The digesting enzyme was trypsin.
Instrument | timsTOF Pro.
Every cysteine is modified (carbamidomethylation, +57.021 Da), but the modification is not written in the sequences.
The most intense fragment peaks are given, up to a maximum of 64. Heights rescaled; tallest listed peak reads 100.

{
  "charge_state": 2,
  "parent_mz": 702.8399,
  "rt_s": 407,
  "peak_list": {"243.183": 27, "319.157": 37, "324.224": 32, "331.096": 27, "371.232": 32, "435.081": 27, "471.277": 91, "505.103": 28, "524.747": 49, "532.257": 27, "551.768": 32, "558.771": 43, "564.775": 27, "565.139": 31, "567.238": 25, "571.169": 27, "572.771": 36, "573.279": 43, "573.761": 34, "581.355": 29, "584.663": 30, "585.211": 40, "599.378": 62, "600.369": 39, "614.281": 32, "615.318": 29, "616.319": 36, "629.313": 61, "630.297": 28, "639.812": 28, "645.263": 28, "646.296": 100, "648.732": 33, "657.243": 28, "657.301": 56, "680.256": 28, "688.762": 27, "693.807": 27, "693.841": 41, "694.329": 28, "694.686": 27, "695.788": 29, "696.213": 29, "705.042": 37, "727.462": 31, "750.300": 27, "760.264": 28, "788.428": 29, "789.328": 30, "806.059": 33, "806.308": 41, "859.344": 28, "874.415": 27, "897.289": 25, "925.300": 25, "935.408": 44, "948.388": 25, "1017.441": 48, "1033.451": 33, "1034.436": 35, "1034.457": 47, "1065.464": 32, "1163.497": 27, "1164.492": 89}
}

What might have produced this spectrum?
* LKECCDKPLLE, probability 99%

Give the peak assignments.
646.296 y10^2
471.277 y4
599.378 y5
629.313 b10^2
1017.441 y8-NH3
1034.457 y8
693.841 parent-H2O^2
806.308 b6
572.771 b9^2
324.224 int PLL
371.232 b3
581.355 y5-H2O
694.329 parent-NH3^2
874.415 y7
1163.497 y9

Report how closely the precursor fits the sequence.
The error is -9.7 ppm relative to the theoretical m/z of 702.8467.

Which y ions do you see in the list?
y4, y5, y7, y8, y9 and y10.

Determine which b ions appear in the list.
b3, b6, b9 and b10.